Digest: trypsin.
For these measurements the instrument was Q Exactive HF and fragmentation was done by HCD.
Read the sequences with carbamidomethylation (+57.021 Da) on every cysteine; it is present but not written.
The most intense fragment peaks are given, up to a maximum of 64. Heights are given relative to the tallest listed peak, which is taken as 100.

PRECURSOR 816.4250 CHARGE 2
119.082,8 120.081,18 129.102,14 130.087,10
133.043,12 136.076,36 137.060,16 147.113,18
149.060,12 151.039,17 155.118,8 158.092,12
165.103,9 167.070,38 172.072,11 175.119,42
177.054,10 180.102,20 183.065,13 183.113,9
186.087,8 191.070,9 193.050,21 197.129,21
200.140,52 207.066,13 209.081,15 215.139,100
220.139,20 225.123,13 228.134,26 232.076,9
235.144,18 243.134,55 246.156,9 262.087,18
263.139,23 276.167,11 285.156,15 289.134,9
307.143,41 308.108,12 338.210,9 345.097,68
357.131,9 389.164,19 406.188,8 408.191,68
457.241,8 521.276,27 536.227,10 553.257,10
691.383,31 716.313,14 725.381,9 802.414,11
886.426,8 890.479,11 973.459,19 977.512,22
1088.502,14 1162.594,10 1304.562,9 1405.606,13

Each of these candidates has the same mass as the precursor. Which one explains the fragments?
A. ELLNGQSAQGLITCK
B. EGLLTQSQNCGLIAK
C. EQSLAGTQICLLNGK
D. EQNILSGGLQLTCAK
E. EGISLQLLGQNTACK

Option A, ELLNGQSAQGLITCK. Matched ions (b and y): 9 for A, 1 for B, 2 for C, 2 for D and 2 for E.

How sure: confident, 99%
Peak identities: 129.102: y1-H2O, 130.087: y1-NH3, 133.043: imm(C(cam)), 147.113: y1, 215.139: a2, 225.123: b2-H2O, 243.134: b2, 285.156: int LNG, 289.134: y2-H2O, 307.143: y2, 338.210: b3-H2O, 408.191: y3, 521.276: y4, 691.383: y6, 802.414: y7-NH3, 890.479: y8, 977.512: y9, 1162.594: y11